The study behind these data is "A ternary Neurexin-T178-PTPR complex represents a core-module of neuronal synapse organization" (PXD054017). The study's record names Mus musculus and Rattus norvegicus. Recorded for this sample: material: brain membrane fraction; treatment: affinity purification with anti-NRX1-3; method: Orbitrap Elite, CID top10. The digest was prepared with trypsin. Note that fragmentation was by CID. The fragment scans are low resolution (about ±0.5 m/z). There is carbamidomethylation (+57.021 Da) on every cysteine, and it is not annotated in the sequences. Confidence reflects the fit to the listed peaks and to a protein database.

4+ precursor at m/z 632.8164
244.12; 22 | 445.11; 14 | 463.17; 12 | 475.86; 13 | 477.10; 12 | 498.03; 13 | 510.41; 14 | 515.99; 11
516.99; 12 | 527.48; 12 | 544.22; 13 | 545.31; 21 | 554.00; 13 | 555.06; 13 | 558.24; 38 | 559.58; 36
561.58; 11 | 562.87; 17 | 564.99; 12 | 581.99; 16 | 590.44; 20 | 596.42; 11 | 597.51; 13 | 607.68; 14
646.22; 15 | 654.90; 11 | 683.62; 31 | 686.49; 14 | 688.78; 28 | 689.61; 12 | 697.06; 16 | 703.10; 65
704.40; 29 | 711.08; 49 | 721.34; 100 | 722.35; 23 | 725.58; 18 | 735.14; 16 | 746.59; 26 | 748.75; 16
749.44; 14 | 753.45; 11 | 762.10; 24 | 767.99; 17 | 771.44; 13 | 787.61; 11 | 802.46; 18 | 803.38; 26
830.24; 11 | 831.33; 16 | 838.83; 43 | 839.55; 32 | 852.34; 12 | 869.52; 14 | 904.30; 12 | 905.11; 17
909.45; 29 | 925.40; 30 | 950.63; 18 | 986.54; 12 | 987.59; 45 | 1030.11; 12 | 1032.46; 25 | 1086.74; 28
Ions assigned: 244.12 = y2, 558.24 = y5, 721.34 = y6, 925.40 = y8, 463.17 = y8^2, 562.87 = y10^2, 683.62 = y13^2, 748.75 = y14^2, 869.52 = b8, 1032.46 = b9, 646.22 = b12^2, 703.10 = b13^2, 802.46 = b15^2, 1086.74 = b20^2, 722.35 = y6 iso1
Best hit: NLDLKGDLYMAGLAQGM[Oxidation]YSNLPK (0.90); else NLDLKGDLYM[Oxidation]AGLAQGMYSNLPK (0.05)
Modifications: oxidation on M17; Formula: C111H178N28O35S2; Monoisotopic mass: 2527.2451 Da; Mass error: -3.4 ppm; Backbone bonds with an ion: 10 of 22; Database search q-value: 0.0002; Order not fixed by the main ion series: N1-L8, A11-G12, A14-Q15, G16-M17, S19-N20, P22-K23